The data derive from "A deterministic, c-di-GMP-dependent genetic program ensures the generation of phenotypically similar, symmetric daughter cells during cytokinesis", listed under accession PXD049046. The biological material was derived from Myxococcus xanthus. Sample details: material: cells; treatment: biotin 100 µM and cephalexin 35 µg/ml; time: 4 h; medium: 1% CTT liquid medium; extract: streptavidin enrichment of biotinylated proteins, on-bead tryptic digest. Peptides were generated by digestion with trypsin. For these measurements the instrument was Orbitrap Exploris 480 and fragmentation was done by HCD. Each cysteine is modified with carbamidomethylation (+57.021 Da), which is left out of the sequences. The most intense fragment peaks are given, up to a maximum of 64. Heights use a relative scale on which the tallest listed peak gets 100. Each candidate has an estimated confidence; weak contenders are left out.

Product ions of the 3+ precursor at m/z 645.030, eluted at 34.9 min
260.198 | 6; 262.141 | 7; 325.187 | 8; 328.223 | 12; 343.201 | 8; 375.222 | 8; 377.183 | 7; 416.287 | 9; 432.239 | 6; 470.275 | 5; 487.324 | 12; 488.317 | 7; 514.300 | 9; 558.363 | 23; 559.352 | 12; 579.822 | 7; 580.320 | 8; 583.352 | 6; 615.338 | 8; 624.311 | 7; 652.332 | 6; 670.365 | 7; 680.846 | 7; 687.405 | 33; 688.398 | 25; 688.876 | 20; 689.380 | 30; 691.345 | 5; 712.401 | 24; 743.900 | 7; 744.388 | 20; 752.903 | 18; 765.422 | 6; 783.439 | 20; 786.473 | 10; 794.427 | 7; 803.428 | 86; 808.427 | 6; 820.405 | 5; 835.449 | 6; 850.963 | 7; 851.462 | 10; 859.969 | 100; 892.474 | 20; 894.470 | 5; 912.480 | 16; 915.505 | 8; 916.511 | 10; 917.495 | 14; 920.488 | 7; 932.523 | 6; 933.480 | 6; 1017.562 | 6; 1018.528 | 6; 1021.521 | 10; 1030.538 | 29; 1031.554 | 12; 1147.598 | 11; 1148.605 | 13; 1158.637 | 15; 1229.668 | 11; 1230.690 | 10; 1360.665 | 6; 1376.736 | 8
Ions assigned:
* 416.287 = y4
* 487.324 = y5
* 558.363 = y6
* 687.405 = y7
* 786.473 = y8
* 1030.538 = y10
* 1158.637 = y11
* 579.822 = y11 2+
* 1229.668 = y12
* 615.338 = y12 2+
* 1376.736 = y13
* 688.876 = y13 2+
* 752.903 = y14 2+
* 803.428 = y15 2+
* 859.969 = y16 2+
* 916.511 = y17 2+
* 328.223 = b3
* 1147.598 = b10
* 743.900 = y14-H2O 2+
* 744.388 = y14-NH3 2+
* 794.427 = y15-H2O 2+
* 850.963 = y16-H2O 2+
* 851.462 = y16-NH3 2+
* 835.449 = b16-H2O 2+
* 325.187 = internal ITQ-H2O
* 343.201 = internal ITQ
* 377.183 = internal TQF
* 580.320 = y11 2+ M+1
* 689.380 = y13 2+ M+1
* 1148.605 = b10 M+1
Possible peptides: {"TLITQFAKDEVEAAGLVK": "highly likely"}
Modified residues: none
Elemental formula: C87H145N21O28
Monoisotopic mass: 1932.0568 Da
Explained intensity: 64%
Backbone bonds with an ion: 13 of 17
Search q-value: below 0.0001
Observed mass: 1932.068 Da
Stretches of unproven order: D9-E10, G15-K18